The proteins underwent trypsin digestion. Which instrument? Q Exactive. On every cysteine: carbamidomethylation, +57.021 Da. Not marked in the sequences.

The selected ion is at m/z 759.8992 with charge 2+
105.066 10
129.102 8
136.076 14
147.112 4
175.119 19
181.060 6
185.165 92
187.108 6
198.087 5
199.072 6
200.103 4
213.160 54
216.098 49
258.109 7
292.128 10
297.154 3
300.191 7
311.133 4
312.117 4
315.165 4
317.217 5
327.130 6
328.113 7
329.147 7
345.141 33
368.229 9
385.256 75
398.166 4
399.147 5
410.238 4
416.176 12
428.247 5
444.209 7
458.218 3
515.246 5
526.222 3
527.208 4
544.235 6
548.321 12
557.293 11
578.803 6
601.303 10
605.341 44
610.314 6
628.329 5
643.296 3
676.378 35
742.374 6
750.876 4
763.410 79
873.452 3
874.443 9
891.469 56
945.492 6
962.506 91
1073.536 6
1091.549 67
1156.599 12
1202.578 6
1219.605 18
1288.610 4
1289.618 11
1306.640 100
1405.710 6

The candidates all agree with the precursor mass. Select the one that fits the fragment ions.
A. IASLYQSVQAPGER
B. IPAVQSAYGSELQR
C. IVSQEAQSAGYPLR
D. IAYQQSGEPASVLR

Choice C (IVSQEAQSAGYPLR). Counting the matched b and y ions gives 4 for A, 2 for B, 17 for C and 2 for D.

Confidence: very strong
Identified fragments: 136.076 (immonium Y), 175.119 (y1), 185.165 (a2), 187.108 (internal-VS), 198.087 (internal-SQ-H2O), 200.103 (internal-AQ), 213.160 (b2), 216.098 (internal-SQ), 258.109 (internal-QE), 292.128 (internal-AGY), 297.154 (internal-VSQ-H2O), 300.191 (b3), 311.133 (internal-QEA-H2O), 315.165 (internal-VSQ), 327.130 (internal-SQE-H2O), 329.147 (internal-QEA), 345.141 (internal-SQE), 368.229 (y3-NH3), 385.256 (y3), 410.238 (b4-H2O), 416.176 (internal-SQEA), 428.247 (b4), 444.209 (internal-VSQE), 548.321 (y4), 557.293 (b5), 601.303 (y11-H2O(2+)), 605.341 (y5), 628.329 (b6), 676.378 (y6), 763.410 (y7), 873.452 (y8-H2O), 874.443 (y8-NH3), 891.469 (y8), 962.506 (y9), 1073.536 (y10-H2O), 1091.549 (y10), 1202.578 (y11-NH3), 1219.605 (y11), 1289.618 (y12-NH3), 1306.640 (y12), 1405.710 (y13)